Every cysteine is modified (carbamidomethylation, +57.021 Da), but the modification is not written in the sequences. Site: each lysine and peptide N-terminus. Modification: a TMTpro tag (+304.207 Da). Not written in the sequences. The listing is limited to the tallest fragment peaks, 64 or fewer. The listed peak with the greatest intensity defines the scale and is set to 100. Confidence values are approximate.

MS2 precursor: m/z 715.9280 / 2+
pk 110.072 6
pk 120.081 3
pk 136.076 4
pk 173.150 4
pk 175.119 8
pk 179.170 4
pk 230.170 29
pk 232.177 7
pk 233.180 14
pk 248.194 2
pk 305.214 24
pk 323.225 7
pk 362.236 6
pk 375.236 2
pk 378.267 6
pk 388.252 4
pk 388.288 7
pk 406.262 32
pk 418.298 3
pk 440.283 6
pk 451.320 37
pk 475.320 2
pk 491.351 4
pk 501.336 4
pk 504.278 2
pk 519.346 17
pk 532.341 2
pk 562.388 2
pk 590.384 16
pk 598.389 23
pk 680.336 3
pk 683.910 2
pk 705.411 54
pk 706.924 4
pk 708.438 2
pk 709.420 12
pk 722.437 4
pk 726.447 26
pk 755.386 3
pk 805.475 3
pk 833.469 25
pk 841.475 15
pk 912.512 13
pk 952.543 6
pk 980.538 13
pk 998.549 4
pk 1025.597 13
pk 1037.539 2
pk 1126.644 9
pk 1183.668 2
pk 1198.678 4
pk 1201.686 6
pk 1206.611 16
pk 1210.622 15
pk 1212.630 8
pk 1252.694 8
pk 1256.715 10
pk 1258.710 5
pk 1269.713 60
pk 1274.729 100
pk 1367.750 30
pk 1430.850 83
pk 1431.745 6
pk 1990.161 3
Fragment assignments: immonium F = 120.081; cleaved tag = 305.214; a1 = 378.267; b1 = 406.262; y1 = 451.320; a2 = 491.351; b2-H2O = 501.336; b2 = 519.346; a3 = 562.388; b3 = 590.384; y2 = 598.389; b4 = 705.411; parent-H2O++ = 706.924; y3-H2O = 708.438; y3-NH3 = 709.420; y3 = 726.447; a5 = 805.475; b5 = 833.469; y4 = 841.475; y5 = 912.512; a6 = 952.543; b6 = 980.538; y6 = 1025.597; parent = 1430.850
Leading candidate: TLADQFK
Confidence in the match: 99%
PTMs: only the fixed ones | Elemental formula: C53[13C]14H109N11[15N]4O18 | Theoretical neutral mass: 1429.8426 Da | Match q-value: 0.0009 | Source protein: Developmentally-regulated GTP-binding protein 2 (DRG2, A0A9F5IC02) | Location: 323-329 | Species: Python bivittatus | Residues the ladder does not order: none

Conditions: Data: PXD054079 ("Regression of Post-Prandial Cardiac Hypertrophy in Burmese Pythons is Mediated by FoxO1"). The specimen is from Python bivittatus. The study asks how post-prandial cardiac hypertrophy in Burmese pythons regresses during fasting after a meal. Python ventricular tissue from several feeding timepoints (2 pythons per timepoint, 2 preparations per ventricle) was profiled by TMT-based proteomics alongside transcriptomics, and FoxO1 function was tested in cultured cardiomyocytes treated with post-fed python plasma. Conditions of this sample: material: heart ventricle tissue; mixed: pooled feeding timepoints (TMT multiplex). The digest was prepared with trypsin. Instrument of acquisition: Q Exactive HF-X. Multiply charged fragments may be listed at their singly charged m/z, since the data were charge-deconvoluted.